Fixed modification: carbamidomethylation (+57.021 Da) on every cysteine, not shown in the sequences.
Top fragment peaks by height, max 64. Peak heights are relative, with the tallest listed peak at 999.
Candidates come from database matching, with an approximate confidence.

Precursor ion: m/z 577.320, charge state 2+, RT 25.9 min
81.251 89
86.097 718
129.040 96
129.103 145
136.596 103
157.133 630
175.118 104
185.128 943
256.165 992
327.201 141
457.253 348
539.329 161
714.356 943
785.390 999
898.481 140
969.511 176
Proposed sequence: LAALAGAEPQGR
ID confidence: 0.99
Elemental formula: C49H84N16O16; Bonds covered: 6 of 11; Precursor neutral mass: 1152.625 Da
Fragment ions: {"86.097": "immonium L/I", "157.133": "a2", "175.118": "y1", "185.128": "b2", "256.165": "b3", "327.201": "int(AALA)", "457.253": "y4", "714.356": "y7", "785.390": "y8", "898.481": "y9", "969.511": "y10"}

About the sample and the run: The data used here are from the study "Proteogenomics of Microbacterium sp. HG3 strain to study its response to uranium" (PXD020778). The sample comes from Microbacterium sp. Recorded for this sample: strain: HG3. The protease used was trypsin. Instrument of acquisition: Q Exactive HF.